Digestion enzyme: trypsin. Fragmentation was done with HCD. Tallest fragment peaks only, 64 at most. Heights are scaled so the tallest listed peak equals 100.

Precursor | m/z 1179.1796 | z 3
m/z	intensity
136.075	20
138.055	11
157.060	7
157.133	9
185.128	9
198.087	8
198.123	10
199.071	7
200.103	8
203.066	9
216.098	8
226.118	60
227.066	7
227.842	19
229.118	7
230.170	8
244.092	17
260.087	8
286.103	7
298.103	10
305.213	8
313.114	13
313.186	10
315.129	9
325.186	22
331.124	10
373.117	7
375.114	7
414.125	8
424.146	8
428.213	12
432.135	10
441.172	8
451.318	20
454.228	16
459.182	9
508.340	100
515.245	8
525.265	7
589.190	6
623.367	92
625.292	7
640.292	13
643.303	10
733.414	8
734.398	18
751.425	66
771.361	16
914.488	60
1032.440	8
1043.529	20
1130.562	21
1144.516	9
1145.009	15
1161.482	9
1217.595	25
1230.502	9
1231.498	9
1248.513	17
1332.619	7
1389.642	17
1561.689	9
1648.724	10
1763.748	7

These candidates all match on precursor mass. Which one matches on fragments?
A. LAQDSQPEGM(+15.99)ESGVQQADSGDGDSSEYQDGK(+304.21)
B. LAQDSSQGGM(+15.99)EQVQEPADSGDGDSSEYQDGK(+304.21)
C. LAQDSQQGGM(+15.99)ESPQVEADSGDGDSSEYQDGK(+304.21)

The answer is C, LAQDSQQGGM(+15.99)ESPQVEADSGDGDSSEYQDGK(+304.21).

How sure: secure
Explained peaks:
m/z 451.318: y(1)
m/z 508.340: y(2)
m/z 623.367: y(3)
m/z 751.425: y(4)
m/z 914.488: y(5)
m/z 1043.529: y(6)
m/z 1130.562: y(7)
m/z 1217.595: y(8)
m/z 1332.619: y(9)
m/z 1389.642: y(10)
m/z 1561.689: y(12)
m/z 1648.724: y(13)
m/z 1763.748: y(14)
m/z 1144.516: y(19)++
m/z 185.128: b(2)
m/z 313.186: b(3)
m/z 428.213: b(4)
m/z 515.245: b(5)
m/z 643.303: b(6)
m/z 771.361: b(7)
m/z 1032.440: b(10)
m/z 1161.482: b(11)
m/z 1248.513: b(12)
m/z 733.414: y(4)-H2O
m/z 734.398: y(4)-NH3
m/z 625.292: b(6)-H2O
m/z 1230.502: b(12)-H2O
m/z 157.133: a(2)
m/z 198.087: internal SQ-H2O
m/z 198.123: internal PQ-CO
m/z 200.103: internal AQ
m/z 203.066: internal DS
m/z 216.098: internal SQ
m/z 226.118: internal PQ
m/z 229.118: internal VE
m/z 244.092: internal QD
m/z 260.087: internal DSG
m/z 313.114: internal QDS-H2O
m/z 315.129: internal AQD
m/z 325.186: internal PQV
m/z 331.124: internal QDS
m/z 375.114: internal DSGD
m/z 454.228: internal PQVE
m/z 459.182: internal QDSQ
m/z 525.265: internal PQVEA
m/z 640.292: internal PQVEAD
m/z 136.075: Imm-Y
m/z 305.213: intact tag
m/z 1145.009: y(19)++ 13C
m/z 1231.498: b(12)-H2O 13C